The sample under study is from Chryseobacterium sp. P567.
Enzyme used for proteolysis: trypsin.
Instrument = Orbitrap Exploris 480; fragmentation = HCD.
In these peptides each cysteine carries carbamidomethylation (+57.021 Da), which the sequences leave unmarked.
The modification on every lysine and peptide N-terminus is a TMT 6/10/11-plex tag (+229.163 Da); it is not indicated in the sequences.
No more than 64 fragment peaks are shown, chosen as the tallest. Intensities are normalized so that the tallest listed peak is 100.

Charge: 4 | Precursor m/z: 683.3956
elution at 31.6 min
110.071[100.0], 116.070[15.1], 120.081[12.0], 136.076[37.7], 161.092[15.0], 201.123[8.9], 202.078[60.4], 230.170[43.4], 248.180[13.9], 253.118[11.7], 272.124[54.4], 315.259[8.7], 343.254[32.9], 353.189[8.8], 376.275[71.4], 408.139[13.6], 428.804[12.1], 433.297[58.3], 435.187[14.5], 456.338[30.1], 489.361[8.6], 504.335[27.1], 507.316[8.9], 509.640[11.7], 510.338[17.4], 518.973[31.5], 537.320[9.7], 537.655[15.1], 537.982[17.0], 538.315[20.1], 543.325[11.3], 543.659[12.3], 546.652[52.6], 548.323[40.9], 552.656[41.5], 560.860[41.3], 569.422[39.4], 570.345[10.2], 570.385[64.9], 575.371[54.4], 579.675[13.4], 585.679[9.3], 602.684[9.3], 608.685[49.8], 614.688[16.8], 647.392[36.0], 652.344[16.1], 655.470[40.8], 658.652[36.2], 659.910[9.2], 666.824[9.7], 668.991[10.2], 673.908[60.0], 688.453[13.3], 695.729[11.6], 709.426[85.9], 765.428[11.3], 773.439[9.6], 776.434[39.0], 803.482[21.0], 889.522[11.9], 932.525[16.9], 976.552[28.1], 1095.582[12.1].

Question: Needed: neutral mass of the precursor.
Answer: 2729.553 Da, calculated as (m/z − 1.00728) × 4.

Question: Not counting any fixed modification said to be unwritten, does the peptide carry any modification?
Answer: Nope.

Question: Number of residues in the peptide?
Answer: Its length is 19 residues.

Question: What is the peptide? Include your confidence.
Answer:
1) KGLVYTPEAHTVSIEVDGK: 0.99

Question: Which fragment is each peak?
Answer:
* 110.071 = H immonium
* 136.076 = Y immonium
* 201.123 = TV internal
* 230.170 = tag ion
* 272.124 = VDG internal
* 376.275 = y1+
* 428.804 = b4++
* 433.297 = y2+
* 510.338 = b5++
* 518.973 = b10+++
* 538.315 = y8++
* 548.323 = y3+
* 552.656 = b11+++
* 560.860 = b6++
* 585.679 = b12+++
* 614.688 = b13+++
* 647.392 = y4+
* 673.908 = b8++
* 709.426 = b9++
* 776.434 = y5+
* 889.522 = y6+
* 976.552 = y7+

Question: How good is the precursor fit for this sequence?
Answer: Using the theoretical m/z of 683.3966, one obtains an error of -1.4 ppm.

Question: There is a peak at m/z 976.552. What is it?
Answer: The signal at m/z 976.552 corresponds to y7+, namely the last 7 residues (SIEVDGK), charge 1+.

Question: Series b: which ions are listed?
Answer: b4, b5, b6, b8, b9, b10, b11, b12 and b13.

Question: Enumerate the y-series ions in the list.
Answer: y1, y2, y3, y4, y5, y6, y7 and y8.